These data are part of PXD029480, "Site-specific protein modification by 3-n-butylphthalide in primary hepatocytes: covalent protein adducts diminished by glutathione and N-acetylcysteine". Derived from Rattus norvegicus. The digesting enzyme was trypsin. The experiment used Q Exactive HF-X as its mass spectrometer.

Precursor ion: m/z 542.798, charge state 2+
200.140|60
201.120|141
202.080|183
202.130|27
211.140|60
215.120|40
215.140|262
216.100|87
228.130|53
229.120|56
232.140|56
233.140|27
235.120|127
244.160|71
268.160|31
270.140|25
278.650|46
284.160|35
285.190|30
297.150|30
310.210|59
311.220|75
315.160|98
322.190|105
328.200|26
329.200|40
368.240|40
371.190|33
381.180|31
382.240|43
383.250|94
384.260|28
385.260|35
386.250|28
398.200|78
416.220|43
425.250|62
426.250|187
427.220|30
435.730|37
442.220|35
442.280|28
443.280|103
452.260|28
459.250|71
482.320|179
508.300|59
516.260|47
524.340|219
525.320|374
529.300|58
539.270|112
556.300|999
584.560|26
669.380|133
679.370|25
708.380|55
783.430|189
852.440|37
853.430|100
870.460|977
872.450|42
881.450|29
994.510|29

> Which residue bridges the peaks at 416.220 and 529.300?
The spacing comes out at 113.080. That corresponds to leucine or isoleucine (L/I), residue mass 113.084.

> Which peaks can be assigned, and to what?
- y2, 322.190
- y3, 459.250
- y4, 556.300
- y4^2, 278.650
- y5, 669.380
- y6, 783.430
- y7, 870.460
- y7^2, 435.730
- b2, 215.140
- b4, 416.220
- b5, 529.300
- y3-NH3, 442.220
- y4-NH3, 539.270
- y4-NH3^2, 270.140
- y7-H2O, 852.440
- y7-NH3, 853.430
- y7-NH3^2, 427.220
- b3-H2O, 284.160
- b4-H2O, 398.200
- internal-PH, 235.120

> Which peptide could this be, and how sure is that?
TLSNLPHFR
Probability correct: 0.99

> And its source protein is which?
2-oxoadipate dehydrogenase complex component E1 (Dhtkd1, Q4KLP0), residues 347 to 355; the same sequence is also encoded elsewhere (other genes: 1).